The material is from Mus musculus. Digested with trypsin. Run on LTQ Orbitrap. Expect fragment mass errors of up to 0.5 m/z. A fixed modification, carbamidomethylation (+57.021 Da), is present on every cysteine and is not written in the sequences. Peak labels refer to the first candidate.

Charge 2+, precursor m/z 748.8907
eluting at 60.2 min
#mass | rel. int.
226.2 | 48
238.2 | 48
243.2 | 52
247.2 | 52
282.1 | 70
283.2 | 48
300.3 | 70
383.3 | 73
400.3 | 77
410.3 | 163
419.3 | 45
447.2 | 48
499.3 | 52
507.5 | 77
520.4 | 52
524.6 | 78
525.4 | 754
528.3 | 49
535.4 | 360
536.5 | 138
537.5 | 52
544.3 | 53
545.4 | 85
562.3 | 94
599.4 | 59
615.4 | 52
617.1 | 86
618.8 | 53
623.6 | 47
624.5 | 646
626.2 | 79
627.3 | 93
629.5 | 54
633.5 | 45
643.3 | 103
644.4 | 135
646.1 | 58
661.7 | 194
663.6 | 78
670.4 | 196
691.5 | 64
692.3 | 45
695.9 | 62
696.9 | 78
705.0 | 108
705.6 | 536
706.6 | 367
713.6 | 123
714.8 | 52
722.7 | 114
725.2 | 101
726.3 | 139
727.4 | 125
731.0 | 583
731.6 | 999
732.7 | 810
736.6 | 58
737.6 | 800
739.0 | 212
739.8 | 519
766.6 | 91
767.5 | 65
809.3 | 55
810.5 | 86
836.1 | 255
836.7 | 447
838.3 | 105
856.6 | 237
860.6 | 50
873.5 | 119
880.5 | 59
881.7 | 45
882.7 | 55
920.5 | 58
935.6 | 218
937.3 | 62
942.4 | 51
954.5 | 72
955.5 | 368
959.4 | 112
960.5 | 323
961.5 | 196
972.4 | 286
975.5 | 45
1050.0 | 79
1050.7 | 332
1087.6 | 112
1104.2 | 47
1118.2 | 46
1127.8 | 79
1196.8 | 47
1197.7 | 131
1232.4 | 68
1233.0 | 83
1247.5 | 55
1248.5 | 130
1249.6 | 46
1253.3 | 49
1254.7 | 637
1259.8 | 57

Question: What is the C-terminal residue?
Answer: That is arginine (R).

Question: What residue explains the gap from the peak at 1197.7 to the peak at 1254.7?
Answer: With a residue mass of 57.0, glycine (G) matches the gap of 57.0.

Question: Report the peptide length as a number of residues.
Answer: Residues: 14.

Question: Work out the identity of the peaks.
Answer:
y2	238.2
y4	410.3
y5	525.4
y6	624.5
y7	737.6
y8	836.7
y9	935.6
y10	1050.7
y11	1197.7
y12	1254.7
b2	243.2
b3	300.3
b4	447.2
b5	562.3
b8	873.5
b9	972.4
b10	1087.6
b12	1259.8
b2-NH3	226.2
b3-H2O	282.1
b5-H2O	544.3
b5-NH3	545.4
b6-H2O	643.3
b6-NH3	644.4
b8-NH3	856.6
a4	419.3
a6	633.5
precursor-H2O^2	739.8

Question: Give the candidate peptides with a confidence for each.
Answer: NQGFDVVLVDTAGR[Label:13C(6)], probability 0.99